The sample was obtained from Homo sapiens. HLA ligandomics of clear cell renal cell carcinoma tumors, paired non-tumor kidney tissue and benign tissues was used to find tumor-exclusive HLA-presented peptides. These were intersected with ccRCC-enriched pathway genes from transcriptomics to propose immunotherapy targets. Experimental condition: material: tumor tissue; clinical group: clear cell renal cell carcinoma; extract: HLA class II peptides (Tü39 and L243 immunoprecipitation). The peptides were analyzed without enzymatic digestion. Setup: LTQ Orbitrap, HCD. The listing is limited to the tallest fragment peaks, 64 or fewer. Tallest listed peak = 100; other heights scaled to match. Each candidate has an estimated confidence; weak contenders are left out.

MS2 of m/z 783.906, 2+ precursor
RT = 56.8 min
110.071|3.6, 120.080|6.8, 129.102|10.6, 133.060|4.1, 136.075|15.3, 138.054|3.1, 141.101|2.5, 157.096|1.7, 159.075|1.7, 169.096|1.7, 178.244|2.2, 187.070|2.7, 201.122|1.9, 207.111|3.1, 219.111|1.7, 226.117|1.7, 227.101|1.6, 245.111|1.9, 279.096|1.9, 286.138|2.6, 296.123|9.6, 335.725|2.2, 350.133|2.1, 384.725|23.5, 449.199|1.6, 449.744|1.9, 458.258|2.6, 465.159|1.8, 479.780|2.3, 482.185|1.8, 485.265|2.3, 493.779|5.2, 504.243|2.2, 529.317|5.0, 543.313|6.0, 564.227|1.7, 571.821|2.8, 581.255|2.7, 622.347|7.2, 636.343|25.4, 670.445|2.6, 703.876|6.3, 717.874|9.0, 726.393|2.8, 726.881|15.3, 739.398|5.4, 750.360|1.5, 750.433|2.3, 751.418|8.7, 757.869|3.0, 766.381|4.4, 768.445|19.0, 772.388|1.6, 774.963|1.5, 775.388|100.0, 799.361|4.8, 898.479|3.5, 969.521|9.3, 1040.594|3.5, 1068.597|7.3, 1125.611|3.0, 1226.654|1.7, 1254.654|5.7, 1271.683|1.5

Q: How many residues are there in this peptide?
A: Residue count: 14.

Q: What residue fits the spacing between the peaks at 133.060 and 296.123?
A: A residue mass of 163.063, that of tyrosine (Y), matches the observed gap of 163.063.

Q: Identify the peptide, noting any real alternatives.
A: GVRRALDFAVGEYN [very high, 99%]

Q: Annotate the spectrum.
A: 120.08: imm. F, 129.10: a2, 133.06: y1, 136.08: imm. Y, 157.10: b2, 159.08: internal-GE-CO, 187.07: internal-GE, 219.11: internal-FA, 279.10: y2-NH3, 286.14: internal-VGE, 296.12: y2, 350.13: internal-GEY, 384.73: b7²⁺, 449.20: internal-VGEY, 449.74: b8-NH3²⁺, 458.26: b8²⁺, 465.16: y4-NH3, 482.19: y4, 485.27: b9-NH3²⁺, 493.78: b9²⁺, 543.31: b10²⁺, 564.23: y5-NH3, 571.82: b11²⁺, 581.26: y5, 636.34: b12²⁺, 717.87: b13²⁺, 750.43: b7-H2O, 751.42: b7-NH3, 768.45: b7, 775.39: precursor-NH3²⁺, 799.36: y7, 898.48: b8-NH3, 969.52: b9-NH3, 1068.60: b10-NH3, 1125.61: b11-NH3, 1254.65: b12-NH3, 1271.68: b12